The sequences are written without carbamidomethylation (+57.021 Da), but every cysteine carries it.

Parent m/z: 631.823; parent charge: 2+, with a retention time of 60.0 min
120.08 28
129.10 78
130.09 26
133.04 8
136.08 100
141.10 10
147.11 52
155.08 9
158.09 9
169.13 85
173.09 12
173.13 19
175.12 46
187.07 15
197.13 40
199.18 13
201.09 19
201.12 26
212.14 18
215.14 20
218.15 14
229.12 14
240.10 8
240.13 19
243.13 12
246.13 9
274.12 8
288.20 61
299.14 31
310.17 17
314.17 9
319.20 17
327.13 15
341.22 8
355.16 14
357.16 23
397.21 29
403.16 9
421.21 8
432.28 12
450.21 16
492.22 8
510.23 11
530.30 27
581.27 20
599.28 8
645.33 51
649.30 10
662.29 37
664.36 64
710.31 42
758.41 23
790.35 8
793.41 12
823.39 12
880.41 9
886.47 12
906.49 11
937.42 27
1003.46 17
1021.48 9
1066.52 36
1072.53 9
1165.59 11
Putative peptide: PVCLEPGISYK, probability 0.99
Modifications: only the fixed ones; Chemical formula: C57H91N13O17S; Calculated monoisotopic mass: 1261.6377 Da; Intensity explained: 42%; Backbone bonds with an ion: 8 of 10; Source protein: Laminin subunit beta-2 (Lamb2, Q61292); Measured neutral mass: 1261.631 Da; Residues the ladder does not order: P6-I8
Annotated peaks: 136.08 -> imm. Y, 169.13 -> a2, 129.10 -> y1-18, 664.36 -> y6, 147.11 -> y1, 197.13 -> b2, 1066.52 -> y9, 397.21 -> y3, 130.09 -> y1-17, 357.16 -> b3, 310.17 -> y2, 793.41 -> y7, 1165.59 -> y10, 906.49 -> y8, 403.16 -> CLE internal, 599.28 -> b5, 133.04 -> imm. C(cam), 421.21 -> GISY internal

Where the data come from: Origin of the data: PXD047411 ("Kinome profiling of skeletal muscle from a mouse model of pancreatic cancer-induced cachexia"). The analysed material came from Mus musculus. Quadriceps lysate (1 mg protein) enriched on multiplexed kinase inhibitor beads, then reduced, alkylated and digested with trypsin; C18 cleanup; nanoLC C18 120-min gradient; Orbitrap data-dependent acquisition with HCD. Experimental condition: strain: C57BL/6J; material: quadriceps muscle; extract: multiplexed kinase inhibitor bead enrichment. Digested with trypsin. Recorded with HCD fragmentation (instrument: Q Exactive HF).